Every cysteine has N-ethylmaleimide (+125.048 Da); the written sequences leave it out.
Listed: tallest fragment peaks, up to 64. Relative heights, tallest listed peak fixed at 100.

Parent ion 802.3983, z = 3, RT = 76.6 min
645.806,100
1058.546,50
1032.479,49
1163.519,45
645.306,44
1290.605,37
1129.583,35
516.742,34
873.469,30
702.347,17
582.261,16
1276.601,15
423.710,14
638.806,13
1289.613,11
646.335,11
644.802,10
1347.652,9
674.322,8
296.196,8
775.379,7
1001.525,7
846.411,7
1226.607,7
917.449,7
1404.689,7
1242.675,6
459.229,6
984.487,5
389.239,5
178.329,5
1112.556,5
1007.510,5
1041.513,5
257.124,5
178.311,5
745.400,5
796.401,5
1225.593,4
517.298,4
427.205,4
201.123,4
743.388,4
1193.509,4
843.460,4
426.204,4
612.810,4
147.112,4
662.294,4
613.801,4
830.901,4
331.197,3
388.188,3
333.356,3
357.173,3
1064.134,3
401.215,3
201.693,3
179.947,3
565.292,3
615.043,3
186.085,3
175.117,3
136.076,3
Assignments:
* 147.112 = y1
* 389.239 = y3
* 517.298 = y4
* 646.335 = y5
* 745.400 = y6
* 873.469 = y8
* 1001.525 = y9
* 1058.546 = y10
* 1129.583 = y11
* 565.292 = y11^2
* 1242.675 = y12
* 702.347 = y20^3
* 662.294 = b6
* 775.379 = b7
* 388.188 = b7^2
* 846.411 = b8
* 423.710 = b8^2
* 917.449 = b9
* 459.229 = b9^2
* 1032.479 = b10
* 516.742 = b10^2
* 1163.519 = b11
* 582.261 = b11^2
* 1276.601 = b12
* 638.806 = b12^2
* 1347.652 = b13
* 674.322 = b13^2
* 830.901 = b17^2
* 984.487 = y9-NH3
* 1041.513 = y10-NH3
* 1112.556 = y11-NH3
* 796.401 = p-H2O^3
* 186.085 = int GQ
* 257.124 = int AGQ
* 357.173 = int VEQ
Rank 1: RGSVM(ox)DIAADMLAGQAGVEQLEK, probability 0.99
PTMs: oxidation on M5 | Backbone bonds with an ion: 16 of 22 | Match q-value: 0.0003 | Observed mass: 2404.173 Da | Order not fixed by the main ion series: R1-S3, V4-D6, A16-G17, L21-E22

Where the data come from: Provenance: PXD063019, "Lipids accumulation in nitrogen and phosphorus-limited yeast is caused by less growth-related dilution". Species listed for the study: Yarrowia lipolytica and Rhodotorula toruloides. Sample conditions: strain: IFO0880; material: cells; method: label-free data-dependent acquisition, Orbitrap Fusion Lumos. The digestion used trypsin. The data were collected using HCD fragmentation.